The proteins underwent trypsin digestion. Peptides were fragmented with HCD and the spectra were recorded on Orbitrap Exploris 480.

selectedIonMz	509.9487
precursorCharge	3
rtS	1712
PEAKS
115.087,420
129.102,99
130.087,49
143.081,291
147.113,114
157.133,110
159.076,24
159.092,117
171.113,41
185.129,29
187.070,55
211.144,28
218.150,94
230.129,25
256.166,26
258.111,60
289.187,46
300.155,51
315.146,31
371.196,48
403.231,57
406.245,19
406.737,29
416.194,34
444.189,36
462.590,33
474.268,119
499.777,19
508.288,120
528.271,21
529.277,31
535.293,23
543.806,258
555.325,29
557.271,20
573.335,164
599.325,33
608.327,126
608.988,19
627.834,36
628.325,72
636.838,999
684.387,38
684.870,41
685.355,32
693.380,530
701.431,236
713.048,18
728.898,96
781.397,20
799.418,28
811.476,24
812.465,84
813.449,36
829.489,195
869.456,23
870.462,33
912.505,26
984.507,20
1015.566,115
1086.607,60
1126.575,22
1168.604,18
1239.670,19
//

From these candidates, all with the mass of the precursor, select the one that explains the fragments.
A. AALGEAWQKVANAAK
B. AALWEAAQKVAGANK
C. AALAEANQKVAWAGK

(A)

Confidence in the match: 99%
Peak annotations: 147.113 y1+; 218.150 y2+; 289.187 y3+; 403.231 y4+; 474.268 y5+; 573.335 y6+; 701.431 y7+; 829.489 y8+; 1015.566 y9+; 508.288 y9++; 1086.607 y10+; 543.806 y10++; 608.327 y11++; 636.838 y12++; 693.380 y13++; 462.590 y13+++; 728.898 y14++; 143.081 b2+; 256.166 b3+; 129.102 y1-H2O+; 130.087 y1-NH3+; 812.465 y8-NH3+; 406.737 y8-NH3++; 499.777 y9-NH3++; 535.293 y10-NH3++; 599.325 y11-H2O++; 627.834 y12-H2O++; 628.325 y12-NH3++; 684.870 y13-NH3++; 115.087 a2+; 157.133 int(AL-CO); 159.076 int(GE-CO); 171.113 int(LG); 185.129 int(AL); 187.070 int(GE); 258.111 int(GEA); 300.155 int(LGE); 315.146 int(WQ); 444.189 int(GEAW); 159.092 imm W